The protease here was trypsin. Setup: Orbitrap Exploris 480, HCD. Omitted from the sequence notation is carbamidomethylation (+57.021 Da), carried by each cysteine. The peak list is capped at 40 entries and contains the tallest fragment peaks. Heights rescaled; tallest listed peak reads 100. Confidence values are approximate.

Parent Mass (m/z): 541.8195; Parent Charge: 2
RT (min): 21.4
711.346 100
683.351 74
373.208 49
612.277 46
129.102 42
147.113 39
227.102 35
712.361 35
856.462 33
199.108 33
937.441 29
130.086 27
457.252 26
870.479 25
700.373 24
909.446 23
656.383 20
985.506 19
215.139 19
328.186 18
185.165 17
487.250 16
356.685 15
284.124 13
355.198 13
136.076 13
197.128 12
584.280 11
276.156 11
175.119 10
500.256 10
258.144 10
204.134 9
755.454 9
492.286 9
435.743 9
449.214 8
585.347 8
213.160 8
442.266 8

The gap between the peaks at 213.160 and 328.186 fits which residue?
Spacing 115.026 -> aspartate (D), residue mass 115.027.

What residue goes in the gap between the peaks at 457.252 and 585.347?
The spacing of 128.095 matches lysine (K), whose residue mass is 128.095.

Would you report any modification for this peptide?
Modifications to report: none.

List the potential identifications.
VLDVAKPGQR
P(correct): 0.99
Other contenders: none

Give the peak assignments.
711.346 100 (?)
683.351 74 (?)
373.208 49 (?)
612.277 46 (?)
129.102 42 (?)
147.113 39 (?)
227.102 35 (?)
712.361 35 (?)
856.462 33 (?)
199.108 33 (?)
937.441 29 (?)
130.086 27 (?)
457.252 26 (y4)
870.479 25 (y8)
700.373 24 (?)
909.446 23 (?)
656.383 20 (y6)
985.506 19 (?)
215.139 19 (?)
328.186 18 (b3)
185.165 17 (a2)
487.250 16 (?)
356.685 15 (?)
284.124 13 (?)
355.198 13 (?)
136.076 13 (?)
197.128 12 (?)
584.280 11 (?)
276.156 11 (?)
175.119 10 (y1)
500.256 10 (?)
258.144 10 (?)
204.134 9 (?)
755.454 9 (y7)
492.286 9 (y9++)
435.743 9 (y8++)
449.214 8 (?)
585.347 8 (y5)
213.160 8 (b2)
442.266 8 (?)

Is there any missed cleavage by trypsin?
It has none.

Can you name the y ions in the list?
y1, y4, y5, y6, y7, y8 and y9.

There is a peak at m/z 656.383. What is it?
Peak at m/z 656.383, assigned y6: the last 6 residues (AKPGQR), charge 1+.

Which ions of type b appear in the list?
b2 and b3.